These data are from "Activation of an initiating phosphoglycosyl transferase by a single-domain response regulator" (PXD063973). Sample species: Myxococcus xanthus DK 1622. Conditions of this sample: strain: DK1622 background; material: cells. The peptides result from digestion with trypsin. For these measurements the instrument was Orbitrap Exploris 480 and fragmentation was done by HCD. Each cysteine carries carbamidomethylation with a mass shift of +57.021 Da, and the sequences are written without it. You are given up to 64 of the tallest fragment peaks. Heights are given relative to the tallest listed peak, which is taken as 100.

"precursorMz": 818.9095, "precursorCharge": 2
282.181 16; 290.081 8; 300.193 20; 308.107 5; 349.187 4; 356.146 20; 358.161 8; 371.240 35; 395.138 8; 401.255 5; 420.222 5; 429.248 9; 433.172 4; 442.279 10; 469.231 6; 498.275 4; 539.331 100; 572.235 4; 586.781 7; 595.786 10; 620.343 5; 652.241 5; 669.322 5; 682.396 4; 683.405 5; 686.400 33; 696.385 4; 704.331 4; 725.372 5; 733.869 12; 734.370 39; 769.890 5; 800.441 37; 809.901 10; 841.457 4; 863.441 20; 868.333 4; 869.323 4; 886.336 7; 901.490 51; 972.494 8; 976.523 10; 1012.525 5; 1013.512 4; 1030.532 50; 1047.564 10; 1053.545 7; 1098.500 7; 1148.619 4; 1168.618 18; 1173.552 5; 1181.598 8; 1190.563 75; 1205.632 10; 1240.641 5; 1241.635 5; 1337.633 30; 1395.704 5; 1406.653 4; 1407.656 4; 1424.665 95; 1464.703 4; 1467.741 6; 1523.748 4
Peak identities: {"y3+ +PVR": 371.240, "y4+ +A": 442.279, "y5+ +P": 539.331, "y6+ +F": 686.400, "y7+ +N": 800.441, "y8+ +T": 901.490, "y9+ +E": 1030.532, "y10+ +C": 1190.563, "y10++": 595.786, "y11+ +F": 1337.633, "y11++": 669.322, "y12+ +S": 1424.665, "b3+ +LVS": 300.193, "b9+": 1098.500, "y9-H2O+": 1012.525, "y9-NH3+": 1013.512, "y10-H2O++": 586.781, "y12-H2O+": 1406.653, "b3-H2O+": 282.181, "b4-H2O+": 429.248, "prec-H2O++": 809.901, "int(CE)": 290.081, "int(FC)": 308.107, "int(SFC)": 395.138, "y12-H2O+ 13C": 1407.656}
Suggested sequence: LVSFCETNFPAPVR (99%)
Mods: only the fixed ones
Calculated mass: 1635.8079 Da
Precursor error: -2.1 ppm
Matched intensity: 68%
Cleavages seen: 10 of 13
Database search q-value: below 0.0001
Protein's organism: Myxococcus xanthus